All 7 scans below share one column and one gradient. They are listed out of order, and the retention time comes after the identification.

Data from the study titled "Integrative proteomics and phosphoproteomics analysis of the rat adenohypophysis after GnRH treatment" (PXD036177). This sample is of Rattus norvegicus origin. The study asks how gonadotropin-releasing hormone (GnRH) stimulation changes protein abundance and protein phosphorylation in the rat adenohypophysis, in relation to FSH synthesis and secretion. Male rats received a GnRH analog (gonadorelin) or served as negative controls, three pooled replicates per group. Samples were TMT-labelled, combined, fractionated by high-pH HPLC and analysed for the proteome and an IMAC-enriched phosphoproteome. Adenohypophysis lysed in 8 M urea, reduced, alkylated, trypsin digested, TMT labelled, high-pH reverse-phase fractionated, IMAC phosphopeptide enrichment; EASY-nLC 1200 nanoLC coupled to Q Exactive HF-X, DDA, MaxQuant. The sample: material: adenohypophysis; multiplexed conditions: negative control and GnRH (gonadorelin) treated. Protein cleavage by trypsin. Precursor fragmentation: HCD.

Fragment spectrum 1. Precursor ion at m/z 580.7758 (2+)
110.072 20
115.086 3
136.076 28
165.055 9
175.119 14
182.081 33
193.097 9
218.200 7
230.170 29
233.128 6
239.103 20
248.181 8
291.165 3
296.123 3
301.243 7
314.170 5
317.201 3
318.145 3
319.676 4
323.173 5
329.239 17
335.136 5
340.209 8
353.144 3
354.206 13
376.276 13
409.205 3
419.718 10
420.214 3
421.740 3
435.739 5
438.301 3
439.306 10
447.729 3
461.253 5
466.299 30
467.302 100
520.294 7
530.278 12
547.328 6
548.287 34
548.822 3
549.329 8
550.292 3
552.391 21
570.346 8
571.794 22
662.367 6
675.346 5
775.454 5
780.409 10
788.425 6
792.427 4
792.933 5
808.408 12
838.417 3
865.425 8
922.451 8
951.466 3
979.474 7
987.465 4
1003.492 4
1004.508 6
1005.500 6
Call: (tmt)-SSGSPYGGGY [0.99]
Peak labels:
110.072 20 none
115.086 3 none
136.076 28 imm Y
165.055 9 none
175.119 14 none
182.081 33 y1
193.097 9 none
218.200 7 none
230.170 29 tag ion
233.128 6 none
239.103 20 y2
248.181 8 none
291.165 3 none
296.123 3 y3
301.243 7 none
314.170 5 none
317.201 3 b1
318.145 3 int PYG
319.676 4 none
323.173 5 none
329.239 17 none
335.136 5 y4-H2O
340.209 8 none
353.144 3 y4
354.206 13 none
376.276 13 none
409.205 3 none
419.718 10 none
420.214 3 none
421.740 3 none
435.739 5 none
438.301 3 none
439.306 10 none
447.729 3 none
461.253 5 b3
466.299 30 none
467.302 100 none
520.294 7 a4
530.278 12 b4-H2O
547.328 6 none
548.287 34 b4
548.822 3 none
549.329 8 none
550.292 3 none
552.391 21 none
570.346 8 none
571.794 22 none
662.367 6 none
675.346 5 none
775.454 5 none
780.409 10 a6
788.425 6 none
792.427 4 none
792.933 5 none
808.408 12 b6
838.417 3 none
865.425 8 b7
922.451 8 b8
951.466 3 none
979.474 7 b9
987.465 4 none
1003.492 4 none
1004.508 6 none
1005.500 6 none
Recorded at 23.0 min

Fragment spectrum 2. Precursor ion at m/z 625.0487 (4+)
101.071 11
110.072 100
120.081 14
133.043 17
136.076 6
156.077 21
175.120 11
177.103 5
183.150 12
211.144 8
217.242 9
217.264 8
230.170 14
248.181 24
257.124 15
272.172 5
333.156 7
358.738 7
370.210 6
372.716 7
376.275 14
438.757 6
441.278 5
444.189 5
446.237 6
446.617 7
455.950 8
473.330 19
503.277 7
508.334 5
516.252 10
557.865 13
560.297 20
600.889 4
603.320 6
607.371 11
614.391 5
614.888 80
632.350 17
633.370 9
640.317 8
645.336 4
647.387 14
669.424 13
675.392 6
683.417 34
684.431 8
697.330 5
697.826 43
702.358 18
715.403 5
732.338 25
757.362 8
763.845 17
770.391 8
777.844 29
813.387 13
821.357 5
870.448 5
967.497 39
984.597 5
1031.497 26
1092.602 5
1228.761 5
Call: (tmt)-K(tmt)EC(cam)ENC(cam)DC(cam)LQGFQLTH [0.99]
Peak labels:
101.071 11 imm Q
110.072 100 imm H
120.081 14 imm F
133.043 17 imm C(cam)
136.076 6 none
156.077 21 y1
175.120 11 none
177.103 5 none
183.150 12 none
211.144 8 none
217.242 9 none
217.264 8 none
230.170 14 tag ion
248.181 24 none
257.124 15 y2
272.172 5 none
333.156 7 int QGF
358.738 7 b2++
370.210 6 y3
372.716 7 none
376.275 14 none
438.757 6 b3++
441.278 5 none
444.189 5 none
446.237 6 int LQGF
446.617 7 none
455.950 8 none
473.330 19 none
503.277 7 b4++
508.334 5 none
516.252 10 none
557.865 13 none
560.297 20 b5++
600.889 4 none
603.320 6 none
607.371 11 none
614.391 5 none
614.888 80 none
632.350 17 none
633.370 9 none
640.317 8 b6++
645.336 4 y5
647.387 14 none
669.424 13 none
675.392 6 none
683.417 34 none
684.431 8 none
697.330 5 none
697.826 43 b7++
702.358 18 y6
715.403 5 none
732.338 25 none
757.362 8 none
763.845 17 none
770.391 8 none
777.844 29 b8++
813.387 13 y7-NH3
821.357 5 none
870.448 5 none
967.497 39 none
984.597 5 none
1031.497 26 none
1092.602 5 none
1228.761 5 none
Recorded at 34.2 min

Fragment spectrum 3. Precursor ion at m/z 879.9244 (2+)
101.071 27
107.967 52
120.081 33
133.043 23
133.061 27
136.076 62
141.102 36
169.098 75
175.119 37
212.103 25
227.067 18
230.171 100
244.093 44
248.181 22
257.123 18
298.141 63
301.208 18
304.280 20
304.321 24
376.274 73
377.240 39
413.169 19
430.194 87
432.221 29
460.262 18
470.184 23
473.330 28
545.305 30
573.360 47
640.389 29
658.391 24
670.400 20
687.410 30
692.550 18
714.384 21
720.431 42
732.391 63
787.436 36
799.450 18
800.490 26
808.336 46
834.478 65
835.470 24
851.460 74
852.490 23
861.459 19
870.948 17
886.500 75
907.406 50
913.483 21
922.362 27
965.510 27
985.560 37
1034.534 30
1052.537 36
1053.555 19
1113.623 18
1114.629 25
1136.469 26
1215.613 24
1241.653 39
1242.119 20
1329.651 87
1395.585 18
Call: (tmt)-FPVFNMSYNPAEN [0.99]
Peak labels:
101.071 27 none
107.967 52 none
120.081 33 imm F
133.043 23 none
133.061 27 y1
136.076 62 imm Y
141.102 36 none
169.098 75 none
175.119 37 none
212.103 25 none
227.067 18 none
230.171 100 tag ion
244.093 44 y2-H2O
248.181 22 none
257.123 18 none
298.141 63 int PAE
301.208 18 none
304.280 20 none
304.321 24 none
376.274 73 none
377.240 39 b1
413.169 19 y4-NH3
430.194 87 y4
432.221 29 none
460.262 18 none
470.184 23 none
473.330 28 none
545.305 30 none
573.360 47 b3
640.389 29 none
658.391 24 none
670.400 20 none
687.410 30 none
692.550 18 none
714.384 21 none
720.431 42 b4
732.391 63 none
787.436 36 none
799.450 18 none
800.490 26 none
808.336 46 none
834.478 65 b5
835.470 24 none
851.460 74 none
852.490 23 none
861.459 19 none
870.948 17 none
886.500 75 none
907.406 50 none
913.483 21 none
922.362 27 none
965.510 27 b6
985.560 37 none
1034.534 30 b7-H2O
1052.537 36 b7
1053.555 19 none
1113.623 18 none
1114.629 25 none
1136.469 26 none
1215.613 24 b8
1241.653 39 none
1242.119 20 none
1329.651 87 b9
1395.585 18 none
Recorded at 51.8 min

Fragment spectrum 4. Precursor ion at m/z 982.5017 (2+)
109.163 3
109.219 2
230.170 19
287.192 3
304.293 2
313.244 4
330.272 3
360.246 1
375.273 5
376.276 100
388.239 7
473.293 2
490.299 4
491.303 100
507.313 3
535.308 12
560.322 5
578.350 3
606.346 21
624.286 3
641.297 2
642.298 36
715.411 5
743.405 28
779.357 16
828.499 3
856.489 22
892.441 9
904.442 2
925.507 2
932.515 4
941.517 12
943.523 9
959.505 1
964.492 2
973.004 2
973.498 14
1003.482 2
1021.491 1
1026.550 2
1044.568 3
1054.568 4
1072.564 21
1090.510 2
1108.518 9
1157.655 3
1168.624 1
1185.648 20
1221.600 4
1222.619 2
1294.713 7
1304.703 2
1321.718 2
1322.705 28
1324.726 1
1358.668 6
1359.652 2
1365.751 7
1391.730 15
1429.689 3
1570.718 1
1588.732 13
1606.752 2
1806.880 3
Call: (tmt)-GTFAHLSELHC(triox)DK(tmt) [0.90]
Peak labels:
109.163 3 none
109.219 2 none
230.170 19 tag ion
287.192 3 b1
304.293 2 none
313.244 4 none
330.272 3 none
360.246 1 a2
375.273 5 none
376.276 100 y1
388.239 7 b2
473.293 2 y2-H2O
490.299 4 none
491.303 100 y2
507.313 3 a3
535.308 12 b3
560.322 5 none
578.350 3 a4
606.346 21 b4
624.286 3 y3-H2O
641.297 2 none
642.298 36 y3
715.411 5 a5
743.405 28 b5
779.357 16 y4
828.499 3 a6
856.489 22 b6
892.441 9 y5
904.442 2 none
925.507 2 b7-H2O
932.515 4 none
941.517 12 none
943.523 9 b7
959.505 1 none
964.492 2 none
973.004 2 none
973.498 14 precursor-H2O++
1003.482 2 y6-H2O
1021.491 1 y6
1026.550 2 none
1044.568 3 a8
1054.568 4 none
1072.564 21 b8
1090.510 2 y7-H2O
1108.518 9 y7
1157.655 3 a9
1168.624 1 none
1185.648 20 b9
1221.600 4 y8
1222.619 2 none
1294.713 7 a10
1304.703 2 b10-H2O
1321.718 2 none
1322.705 28 b10
1324.726 1 none
1358.668 6 y9
1359.652 2 none
1365.751 7 none
1391.730 15 none
1429.689 3 y10
1570.718 1 b12-H2O
1588.732 13 b12
1606.752 2 none
1806.880 3 none
Recorded at 31.2 min

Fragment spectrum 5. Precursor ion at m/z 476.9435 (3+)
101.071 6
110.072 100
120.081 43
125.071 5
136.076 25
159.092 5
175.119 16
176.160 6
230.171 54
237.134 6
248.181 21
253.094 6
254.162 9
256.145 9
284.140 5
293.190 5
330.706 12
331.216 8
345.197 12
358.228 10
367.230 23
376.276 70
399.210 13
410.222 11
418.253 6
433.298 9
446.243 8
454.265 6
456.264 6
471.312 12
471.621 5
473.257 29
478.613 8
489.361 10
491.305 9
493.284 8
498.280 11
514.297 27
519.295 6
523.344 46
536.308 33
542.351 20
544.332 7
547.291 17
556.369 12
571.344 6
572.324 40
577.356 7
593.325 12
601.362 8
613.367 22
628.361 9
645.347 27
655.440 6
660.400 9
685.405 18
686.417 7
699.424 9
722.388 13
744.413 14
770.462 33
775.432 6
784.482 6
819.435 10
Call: (tmt)-N(deam)QVLVFVHSR [0.95]
Peak labels:
101.071 6 imm Q
110.072 100 imm H
120.081 43 imm F
125.071 5 none
136.076 25 none
159.092 5 none
175.119 16 y1
176.160 6 none
230.171 54 tag ion
237.134 6 none
248.181 21 none
253.094 6 none
254.162 9 none
256.145 9 none
284.140 5 none
293.190 5 none
330.706 12 none
331.216 8 none
345.197 12 b1
358.228 10 none
367.230 23 none
376.276 70 none
399.210 13 y3
410.222 11 none
418.253 6 none
433.298 9 none
446.243 8 none
454.265 6 none
456.264 6 none
471.312 12 none
471.621 5 none
473.257 29 b2
478.613 8 none
489.361 10 none
491.305 9 none
493.284 8 none
498.280 11 y4
514.297 27 none
519.295 6 none
523.344 46 none
536.308 33 none
542.351 20 none
544.332 7 a3
547.291 17 none
556.369 12 none
571.344 6 none
572.324 40 b3
577.356 7 none
593.325 12 none
601.362 8 none
613.367 22 none
628.361 9 none
645.347 27 y5
655.440 6 none
660.400 9 none
685.405 18 b4
686.417 7 none
699.424 9 none
722.388 13 none
744.413 14 y6
770.462 33 none
775.432 6 none
784.482 6 b5
819.435 10 none
Recorded at 36.1 min

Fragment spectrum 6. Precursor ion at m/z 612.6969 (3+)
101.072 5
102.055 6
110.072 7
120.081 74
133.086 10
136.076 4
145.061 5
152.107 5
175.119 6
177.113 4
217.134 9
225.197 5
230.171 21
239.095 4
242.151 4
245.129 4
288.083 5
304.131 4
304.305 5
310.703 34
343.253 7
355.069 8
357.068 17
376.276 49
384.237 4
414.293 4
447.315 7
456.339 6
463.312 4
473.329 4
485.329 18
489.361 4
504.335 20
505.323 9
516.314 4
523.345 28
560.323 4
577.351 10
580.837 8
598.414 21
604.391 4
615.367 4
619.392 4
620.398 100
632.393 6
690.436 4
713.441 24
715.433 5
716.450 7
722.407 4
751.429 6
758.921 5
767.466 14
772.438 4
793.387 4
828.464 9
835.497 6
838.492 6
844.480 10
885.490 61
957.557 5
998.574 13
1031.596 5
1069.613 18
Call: (tmt)-IAAIDN(deam)GLAFPFK(tmt) [0.99]
Peak labels:
101.072 5 none
102.055 6 none
110.072 7 none
120.081 74 imm F
133.086 10 none
136.076 4 none
145.061 5 none
152.107 5 none
175.119 6 none
177.113 4 none
217.134 9 int FP-CO
225.197 5 none
230.171 21 tag ion
239.095 4 none
242.151 4 int GLA
245.129 4 int FP
288.083 5 int DN(deam)G
304.131 4 none
304.305 5 none
310.703 34 y3++
343.253 7 b1
355.069 8 none
357.068 17 none
376.276 49 y1
384.237 4 y4++
414.293 4 b2
447.315 7 none
456.339 6 none
463.312 4 none
473.329 4 none
485.329 18 b3
489.361 4 none
504.335 20 none
505.323 9 none
516.314 4 none
523.345 28 y2
560.323 4 none
577.351 10 none
580.837 8 none
598.414 21 b4
604.391 4 none
615.367 4 none
619.392 4 none
620.398 100 y3
632.393 6 none
690.436 4 none
713.441 24 b5
715.433 5 none
716.450 7 none
722.407 4 none
751.429 6 none
758.921 5 none
767.466 14 y4
772.438 4 none
793.387 4 none
828.464 9 b6
835.497 6 none
838.492 6 none
844.480 10 none
885.490 61 b7
957.557 5 none
998.574 13 b8
1031.596 5 none
1069.613 18 b9
Recorded at 52.0 min

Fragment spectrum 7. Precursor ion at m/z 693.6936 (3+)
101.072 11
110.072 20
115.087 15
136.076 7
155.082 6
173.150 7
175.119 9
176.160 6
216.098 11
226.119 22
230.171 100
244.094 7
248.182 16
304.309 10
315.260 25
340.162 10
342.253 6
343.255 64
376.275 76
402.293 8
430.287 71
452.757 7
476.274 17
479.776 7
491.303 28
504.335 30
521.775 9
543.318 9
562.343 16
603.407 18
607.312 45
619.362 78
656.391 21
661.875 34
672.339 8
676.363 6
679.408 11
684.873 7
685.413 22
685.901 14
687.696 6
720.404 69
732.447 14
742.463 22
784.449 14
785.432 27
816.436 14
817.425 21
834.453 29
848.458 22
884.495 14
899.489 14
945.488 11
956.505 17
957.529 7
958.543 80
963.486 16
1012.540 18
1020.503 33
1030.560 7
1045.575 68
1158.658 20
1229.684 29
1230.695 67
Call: (tmt)-M(ox)VMIQDGPQNTGADK(tmt) [0.95]
Peak labels:
101.072 11 imm Q
110.072 20 none
115.087 15 none
136.076 7 none
155.082 6 none
173.150 7 none
175.119 9 none
176.160 6 none
216.098 11 none
226.119 22 none
230.171 100 tag ion
244.094 7 int GAD
248.182 16 none
304.309 10 none
315.260 25 none
340.162 10 int PQN
342.253 6 none
343.255 64 none
376.275 76 y1
402.293 8 none
430.287 71 none
452.757 7 none
476.274 17 b2
479.776 7 none
491.303 28 y2
504.335 30 none
521.775 9 y8-NH3++
543.318 9 b3-CH4SO
562.343 16 y3
603.407 18 none
607.312 45 b3
619.362 78 y4
656.391 21 none
661.875 34 none
672.339 8 none
676.363 6 none
679.408 11 none
684.873 7 none
685.413 22 none
685.901 14 none
687.696 6 none
720.404 69 b4
732.447 14 none
742.463 22 none
784.449 14 none
785.432 27 none
816.436 14 y6-H2O
817.425 21 y6-NH3
834.453 29 y6
848.458 22 b5
884.495 14 none
899.489 14 b6-CH4SO
945.488 11 none
956.505 17 b7-CH4SO
957.529 7 none
958.543 80 none
963.486 16 b6
1012.540 18 none
1020.503 33 b7
1030.560 7 none
1045.575 68 none
1158.658 20 none
1229.684 29 none
1230.695 67 none
Recorded at 29.4 min